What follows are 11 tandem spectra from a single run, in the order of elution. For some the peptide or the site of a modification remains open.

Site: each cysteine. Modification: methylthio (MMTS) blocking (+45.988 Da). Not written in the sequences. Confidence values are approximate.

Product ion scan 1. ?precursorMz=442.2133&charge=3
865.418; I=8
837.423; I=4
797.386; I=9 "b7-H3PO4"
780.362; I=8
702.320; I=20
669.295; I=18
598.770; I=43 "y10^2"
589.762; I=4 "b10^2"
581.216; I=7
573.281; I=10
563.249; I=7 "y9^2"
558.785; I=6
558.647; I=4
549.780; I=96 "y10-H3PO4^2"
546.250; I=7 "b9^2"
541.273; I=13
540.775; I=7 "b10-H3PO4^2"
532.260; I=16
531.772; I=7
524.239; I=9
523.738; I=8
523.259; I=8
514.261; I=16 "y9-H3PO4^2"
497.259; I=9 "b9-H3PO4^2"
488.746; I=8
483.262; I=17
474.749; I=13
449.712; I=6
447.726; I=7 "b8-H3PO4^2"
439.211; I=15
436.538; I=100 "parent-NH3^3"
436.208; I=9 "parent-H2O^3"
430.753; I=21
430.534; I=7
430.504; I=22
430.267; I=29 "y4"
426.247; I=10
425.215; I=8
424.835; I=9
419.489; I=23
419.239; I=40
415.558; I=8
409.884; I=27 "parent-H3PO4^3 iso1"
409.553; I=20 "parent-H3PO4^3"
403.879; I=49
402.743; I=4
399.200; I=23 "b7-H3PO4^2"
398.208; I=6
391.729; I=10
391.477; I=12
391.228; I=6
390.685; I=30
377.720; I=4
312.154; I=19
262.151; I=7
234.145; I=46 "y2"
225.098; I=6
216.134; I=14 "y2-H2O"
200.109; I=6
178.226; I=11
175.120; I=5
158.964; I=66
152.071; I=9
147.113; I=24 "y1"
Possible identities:
- KADREQS(+79.97)PVSK (prob. 90%)
Mods: phosphorylation on S7 | Share of listed intensity explained: 45% | Bonds covered: 5 of 10 | Protein match: Peptidyl-prolyl cis-trans isomerase G (Ppig, A2AR02)

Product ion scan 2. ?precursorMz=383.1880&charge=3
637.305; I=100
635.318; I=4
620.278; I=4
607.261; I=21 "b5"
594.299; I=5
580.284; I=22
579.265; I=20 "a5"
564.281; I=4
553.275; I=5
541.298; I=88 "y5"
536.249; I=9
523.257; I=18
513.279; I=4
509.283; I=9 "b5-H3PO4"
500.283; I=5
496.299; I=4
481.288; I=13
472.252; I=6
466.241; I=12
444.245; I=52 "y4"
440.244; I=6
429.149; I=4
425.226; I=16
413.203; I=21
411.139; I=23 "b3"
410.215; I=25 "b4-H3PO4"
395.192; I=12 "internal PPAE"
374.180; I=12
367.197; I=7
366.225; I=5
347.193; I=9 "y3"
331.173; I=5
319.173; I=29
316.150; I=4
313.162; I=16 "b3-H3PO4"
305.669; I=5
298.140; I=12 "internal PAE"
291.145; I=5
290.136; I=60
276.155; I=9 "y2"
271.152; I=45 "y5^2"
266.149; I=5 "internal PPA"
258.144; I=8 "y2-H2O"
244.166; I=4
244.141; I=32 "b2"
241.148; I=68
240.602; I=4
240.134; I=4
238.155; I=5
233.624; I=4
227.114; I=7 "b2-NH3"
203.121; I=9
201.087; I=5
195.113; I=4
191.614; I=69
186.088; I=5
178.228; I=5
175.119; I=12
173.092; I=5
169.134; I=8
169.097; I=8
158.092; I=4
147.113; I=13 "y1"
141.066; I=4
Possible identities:
- SRS(+79.97)PVPPAEK (prob. 98%)
Mods: phosphorylation on S3 | Share of listed intensity explained: 39% | Bonds covered: 7 of 9 | Protein match: Nuclear receptor corepressor 2 (Ncor2, Q9WU42)

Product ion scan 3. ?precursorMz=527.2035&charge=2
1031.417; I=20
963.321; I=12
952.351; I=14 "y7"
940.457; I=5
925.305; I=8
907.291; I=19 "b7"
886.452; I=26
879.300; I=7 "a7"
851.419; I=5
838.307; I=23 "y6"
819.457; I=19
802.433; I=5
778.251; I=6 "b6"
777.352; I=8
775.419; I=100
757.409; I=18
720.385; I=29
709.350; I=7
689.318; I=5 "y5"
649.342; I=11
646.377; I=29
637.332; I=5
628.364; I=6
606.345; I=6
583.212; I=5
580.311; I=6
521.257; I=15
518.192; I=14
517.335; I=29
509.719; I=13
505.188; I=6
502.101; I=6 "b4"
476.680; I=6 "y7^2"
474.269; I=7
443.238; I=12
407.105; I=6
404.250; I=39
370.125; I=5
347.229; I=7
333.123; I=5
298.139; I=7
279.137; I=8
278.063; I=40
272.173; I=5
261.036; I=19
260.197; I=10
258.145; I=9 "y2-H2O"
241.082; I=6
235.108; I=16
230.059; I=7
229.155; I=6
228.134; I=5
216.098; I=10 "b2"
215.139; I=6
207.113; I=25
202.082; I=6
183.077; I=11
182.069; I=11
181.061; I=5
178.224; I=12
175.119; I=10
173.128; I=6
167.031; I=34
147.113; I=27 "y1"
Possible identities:
- TNCDLYEK, carrying a sodium ion in place of a proton (+21.982 Da) at an undetermined site (prob. 90%)
Protein match: Albumin (Alb, P07724)

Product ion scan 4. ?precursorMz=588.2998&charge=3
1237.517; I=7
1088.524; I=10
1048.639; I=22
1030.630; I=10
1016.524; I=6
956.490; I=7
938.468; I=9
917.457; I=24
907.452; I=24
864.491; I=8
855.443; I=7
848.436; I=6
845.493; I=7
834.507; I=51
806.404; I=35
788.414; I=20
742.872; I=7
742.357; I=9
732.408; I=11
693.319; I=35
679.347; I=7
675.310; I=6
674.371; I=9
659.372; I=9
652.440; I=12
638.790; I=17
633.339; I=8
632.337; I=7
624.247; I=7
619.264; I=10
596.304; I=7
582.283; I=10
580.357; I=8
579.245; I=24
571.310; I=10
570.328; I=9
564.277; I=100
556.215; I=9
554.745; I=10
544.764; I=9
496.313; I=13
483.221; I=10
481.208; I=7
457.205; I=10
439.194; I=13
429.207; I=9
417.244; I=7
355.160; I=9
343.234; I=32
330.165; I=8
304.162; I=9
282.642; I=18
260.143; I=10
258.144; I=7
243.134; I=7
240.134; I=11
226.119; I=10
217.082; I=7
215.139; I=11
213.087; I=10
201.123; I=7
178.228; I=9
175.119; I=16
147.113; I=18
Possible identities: not identified

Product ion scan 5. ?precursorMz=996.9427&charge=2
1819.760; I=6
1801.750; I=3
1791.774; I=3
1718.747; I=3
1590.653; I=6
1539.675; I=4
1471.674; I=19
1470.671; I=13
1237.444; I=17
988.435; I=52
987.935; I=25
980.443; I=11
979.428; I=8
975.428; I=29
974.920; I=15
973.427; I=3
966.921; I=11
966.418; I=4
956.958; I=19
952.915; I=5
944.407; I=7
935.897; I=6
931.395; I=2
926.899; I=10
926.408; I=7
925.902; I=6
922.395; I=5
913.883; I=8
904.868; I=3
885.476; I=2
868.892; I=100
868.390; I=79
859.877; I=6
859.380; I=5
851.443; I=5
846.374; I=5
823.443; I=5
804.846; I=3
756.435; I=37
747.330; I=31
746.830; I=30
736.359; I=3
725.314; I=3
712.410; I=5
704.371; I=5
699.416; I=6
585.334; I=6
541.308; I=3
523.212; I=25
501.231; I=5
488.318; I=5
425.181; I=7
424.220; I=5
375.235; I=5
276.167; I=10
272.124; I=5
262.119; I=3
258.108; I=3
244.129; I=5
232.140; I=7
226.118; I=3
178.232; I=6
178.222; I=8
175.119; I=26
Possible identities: no peptide assigned

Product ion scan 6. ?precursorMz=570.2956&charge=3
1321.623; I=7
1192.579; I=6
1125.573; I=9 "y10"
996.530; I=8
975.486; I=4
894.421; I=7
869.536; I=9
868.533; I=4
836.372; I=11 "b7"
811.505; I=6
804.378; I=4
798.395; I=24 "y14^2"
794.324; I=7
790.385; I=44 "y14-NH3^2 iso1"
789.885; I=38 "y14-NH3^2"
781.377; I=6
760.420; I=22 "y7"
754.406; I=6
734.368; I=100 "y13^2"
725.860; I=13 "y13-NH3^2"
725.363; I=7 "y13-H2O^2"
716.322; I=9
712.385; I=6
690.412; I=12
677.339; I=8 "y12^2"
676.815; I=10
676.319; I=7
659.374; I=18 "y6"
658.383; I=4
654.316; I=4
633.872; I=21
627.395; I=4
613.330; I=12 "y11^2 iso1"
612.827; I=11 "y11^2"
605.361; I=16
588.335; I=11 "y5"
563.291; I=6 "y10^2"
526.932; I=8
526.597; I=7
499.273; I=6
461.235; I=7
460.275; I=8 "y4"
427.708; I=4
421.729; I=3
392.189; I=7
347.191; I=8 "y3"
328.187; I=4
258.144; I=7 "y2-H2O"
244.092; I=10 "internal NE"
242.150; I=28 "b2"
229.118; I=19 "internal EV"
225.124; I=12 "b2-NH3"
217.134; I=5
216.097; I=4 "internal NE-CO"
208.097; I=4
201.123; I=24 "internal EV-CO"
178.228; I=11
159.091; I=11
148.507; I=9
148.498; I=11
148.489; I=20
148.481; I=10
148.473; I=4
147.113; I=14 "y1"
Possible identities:
- LQNEVETLTAQLAEK plus a sodium ion in place of a proton (+21.982 Da), site not determined (prob. 90%)
Protein match: Kinesin-like protein KIF20B (Kif20b, Q80WE4)

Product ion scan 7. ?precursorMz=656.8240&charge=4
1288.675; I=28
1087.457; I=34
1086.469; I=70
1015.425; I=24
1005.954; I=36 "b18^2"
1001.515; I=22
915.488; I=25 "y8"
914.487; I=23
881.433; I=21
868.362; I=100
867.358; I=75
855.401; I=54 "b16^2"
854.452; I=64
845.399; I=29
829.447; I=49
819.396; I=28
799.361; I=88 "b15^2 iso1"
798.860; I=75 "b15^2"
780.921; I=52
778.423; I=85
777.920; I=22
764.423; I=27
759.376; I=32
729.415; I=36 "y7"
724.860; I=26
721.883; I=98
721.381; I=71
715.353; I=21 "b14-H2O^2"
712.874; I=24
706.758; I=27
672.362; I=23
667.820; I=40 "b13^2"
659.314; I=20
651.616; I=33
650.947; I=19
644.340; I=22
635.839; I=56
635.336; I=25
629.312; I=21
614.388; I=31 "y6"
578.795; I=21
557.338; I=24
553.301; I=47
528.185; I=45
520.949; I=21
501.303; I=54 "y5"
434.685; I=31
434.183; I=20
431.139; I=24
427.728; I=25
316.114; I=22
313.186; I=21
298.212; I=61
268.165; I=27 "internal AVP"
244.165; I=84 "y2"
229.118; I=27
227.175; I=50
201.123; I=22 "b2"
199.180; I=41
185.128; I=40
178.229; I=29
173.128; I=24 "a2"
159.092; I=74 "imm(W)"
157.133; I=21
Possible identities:
- LSGHLLSASDDHTICLWDISAVPK (prob. 90%)
Mods: only the fixed ones | Share of listed intensity explained: 28% | Bonds covered: 8 of 23 | Protein match: Histone-binding protein RBBP4 (Rbbp4, Q60972)

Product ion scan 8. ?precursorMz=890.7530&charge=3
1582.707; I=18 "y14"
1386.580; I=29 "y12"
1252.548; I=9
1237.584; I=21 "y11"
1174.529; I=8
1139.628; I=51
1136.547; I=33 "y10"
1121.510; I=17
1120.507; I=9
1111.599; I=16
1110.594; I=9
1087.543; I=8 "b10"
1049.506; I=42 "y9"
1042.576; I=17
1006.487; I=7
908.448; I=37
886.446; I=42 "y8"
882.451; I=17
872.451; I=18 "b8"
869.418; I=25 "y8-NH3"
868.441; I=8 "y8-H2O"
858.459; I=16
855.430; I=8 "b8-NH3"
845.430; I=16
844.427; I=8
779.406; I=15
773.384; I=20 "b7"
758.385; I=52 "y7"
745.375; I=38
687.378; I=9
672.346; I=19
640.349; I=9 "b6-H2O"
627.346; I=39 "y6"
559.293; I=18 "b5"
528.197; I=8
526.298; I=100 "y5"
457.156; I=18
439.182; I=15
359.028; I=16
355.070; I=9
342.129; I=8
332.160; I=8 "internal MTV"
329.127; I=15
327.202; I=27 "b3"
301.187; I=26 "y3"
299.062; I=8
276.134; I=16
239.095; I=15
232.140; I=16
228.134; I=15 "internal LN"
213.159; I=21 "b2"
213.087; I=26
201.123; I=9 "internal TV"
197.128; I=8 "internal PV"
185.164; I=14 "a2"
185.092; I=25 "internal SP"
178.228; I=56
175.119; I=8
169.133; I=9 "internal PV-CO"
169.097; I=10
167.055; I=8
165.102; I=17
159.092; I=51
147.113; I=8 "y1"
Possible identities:
- VLNMTVDVQSPVCTSYQMTPQGPK with an M+1 precursor (prob. 99%)
Mods: only the fixed ones | Share of listed intensity explained: 51% | Bonds covered: 16 of 23 | Protein match: Inner centromere protein (Incenp, Q9WU62)

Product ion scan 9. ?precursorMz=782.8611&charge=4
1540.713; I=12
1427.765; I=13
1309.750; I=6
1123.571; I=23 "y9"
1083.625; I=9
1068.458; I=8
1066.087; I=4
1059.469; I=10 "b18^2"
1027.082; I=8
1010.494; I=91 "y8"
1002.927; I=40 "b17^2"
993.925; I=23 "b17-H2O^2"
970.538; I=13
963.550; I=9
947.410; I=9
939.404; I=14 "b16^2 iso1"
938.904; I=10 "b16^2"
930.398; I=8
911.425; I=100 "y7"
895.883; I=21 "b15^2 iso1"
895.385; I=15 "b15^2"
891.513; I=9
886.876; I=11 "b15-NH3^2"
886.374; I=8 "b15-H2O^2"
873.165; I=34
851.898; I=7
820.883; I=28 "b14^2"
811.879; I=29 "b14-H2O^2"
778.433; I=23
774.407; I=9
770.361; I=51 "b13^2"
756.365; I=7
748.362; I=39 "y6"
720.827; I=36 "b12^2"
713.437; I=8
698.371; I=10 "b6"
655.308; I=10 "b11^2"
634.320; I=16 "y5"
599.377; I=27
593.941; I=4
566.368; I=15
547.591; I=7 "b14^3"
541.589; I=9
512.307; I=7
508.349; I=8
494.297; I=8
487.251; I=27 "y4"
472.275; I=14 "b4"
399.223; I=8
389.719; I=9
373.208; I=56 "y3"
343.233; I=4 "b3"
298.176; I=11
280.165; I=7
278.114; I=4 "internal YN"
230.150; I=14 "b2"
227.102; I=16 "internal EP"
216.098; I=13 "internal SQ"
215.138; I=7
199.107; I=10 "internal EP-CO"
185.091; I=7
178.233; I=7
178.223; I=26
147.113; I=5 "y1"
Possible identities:
- TKLEPEPHFDDMVTCSQIVYNFNPEK with an M+1 precursor (prob. 99%)
Mods: only the fixed ones | Share of listed intensity explained: 68% | Bonds covered: 18 of 25 | Protein match: Probable helicase senataxin (Setx, A2AKX3)

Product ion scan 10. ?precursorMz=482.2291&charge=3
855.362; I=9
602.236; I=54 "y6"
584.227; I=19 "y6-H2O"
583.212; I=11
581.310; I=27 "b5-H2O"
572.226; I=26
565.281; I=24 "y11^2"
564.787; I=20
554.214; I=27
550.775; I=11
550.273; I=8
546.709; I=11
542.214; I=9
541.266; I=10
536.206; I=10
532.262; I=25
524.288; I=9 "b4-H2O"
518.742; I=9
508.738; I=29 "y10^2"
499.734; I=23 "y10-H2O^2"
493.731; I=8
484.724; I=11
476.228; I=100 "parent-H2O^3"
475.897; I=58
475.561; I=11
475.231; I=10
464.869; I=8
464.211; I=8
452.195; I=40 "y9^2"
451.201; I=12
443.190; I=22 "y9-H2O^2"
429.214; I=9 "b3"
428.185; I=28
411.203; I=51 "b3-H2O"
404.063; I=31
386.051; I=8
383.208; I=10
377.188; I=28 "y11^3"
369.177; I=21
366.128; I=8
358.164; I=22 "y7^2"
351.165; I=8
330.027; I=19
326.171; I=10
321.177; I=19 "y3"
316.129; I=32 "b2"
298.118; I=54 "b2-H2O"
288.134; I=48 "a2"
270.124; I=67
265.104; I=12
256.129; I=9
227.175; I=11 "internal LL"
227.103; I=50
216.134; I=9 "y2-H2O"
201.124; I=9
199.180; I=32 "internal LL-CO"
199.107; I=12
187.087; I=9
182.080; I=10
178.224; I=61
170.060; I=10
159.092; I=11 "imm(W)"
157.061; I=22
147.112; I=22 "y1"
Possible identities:
- EWLLGMLGAESSK with an aluminium ion in place of three protons (+23.958 Da); the site is not settled (prob. 90%)
Protein match: DNA topoisomerase 2-alpha (Top2a, Q01320)

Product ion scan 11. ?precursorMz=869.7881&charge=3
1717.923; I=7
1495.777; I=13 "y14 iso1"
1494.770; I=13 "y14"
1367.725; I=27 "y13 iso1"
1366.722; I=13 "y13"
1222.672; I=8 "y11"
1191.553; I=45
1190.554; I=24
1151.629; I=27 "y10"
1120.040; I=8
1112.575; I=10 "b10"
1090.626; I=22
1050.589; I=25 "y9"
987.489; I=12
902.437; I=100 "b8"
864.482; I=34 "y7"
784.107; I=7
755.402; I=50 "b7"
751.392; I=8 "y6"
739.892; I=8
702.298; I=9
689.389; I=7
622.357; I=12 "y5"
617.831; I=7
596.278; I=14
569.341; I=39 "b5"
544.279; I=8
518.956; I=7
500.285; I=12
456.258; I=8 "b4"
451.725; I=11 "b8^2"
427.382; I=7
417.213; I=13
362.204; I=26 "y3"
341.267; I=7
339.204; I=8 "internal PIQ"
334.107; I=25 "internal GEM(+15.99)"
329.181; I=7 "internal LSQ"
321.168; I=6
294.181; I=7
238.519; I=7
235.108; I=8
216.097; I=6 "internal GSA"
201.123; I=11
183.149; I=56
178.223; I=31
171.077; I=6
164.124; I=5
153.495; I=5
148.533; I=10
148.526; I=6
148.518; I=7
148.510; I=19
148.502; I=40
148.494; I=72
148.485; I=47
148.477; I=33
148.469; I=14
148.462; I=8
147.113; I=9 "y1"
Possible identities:
- RGELLGEM(+15.99)PIQGSATSVLEFLSQK with an M+1 precursor (prob. 99%)
Mods: oxidation on M8 | Share of listed intensity explained: 43% | Bonds covered: 14 of 23 | Protein match: G patch domain-containing protein 1 (Gpatch1, Q9DBM1)

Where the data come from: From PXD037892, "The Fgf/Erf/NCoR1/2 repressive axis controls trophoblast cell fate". Origin (species): Mus musculus. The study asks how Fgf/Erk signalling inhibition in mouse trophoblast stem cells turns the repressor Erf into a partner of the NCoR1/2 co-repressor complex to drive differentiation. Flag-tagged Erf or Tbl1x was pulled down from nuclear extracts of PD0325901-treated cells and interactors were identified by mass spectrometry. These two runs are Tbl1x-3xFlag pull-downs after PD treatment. Anti-FLAG M2 co-immunoprecipitation from nuclear extracts of Tbl1x-3xFlag trophoblast stem cells; on-bead trypsin/LysC digestion; nano RSLC coupled to Orbitrap Fusion Lumos or Q Exactive HF. Recorded for this sample: strain: TSGFP trophoblast stem cell line; material: trophoblast stem cells; genotype: Tbl1x-3xFlag overexpression; treatment: PD0325901; dose: 3 µM; extract: anti-FLAG co-immunoprecipitation of nuclear extract, on-bead digest; method: Orbitrap Fusion Lumos. The sample was digested using trypsin. The peptide ions were fragmented by HCD.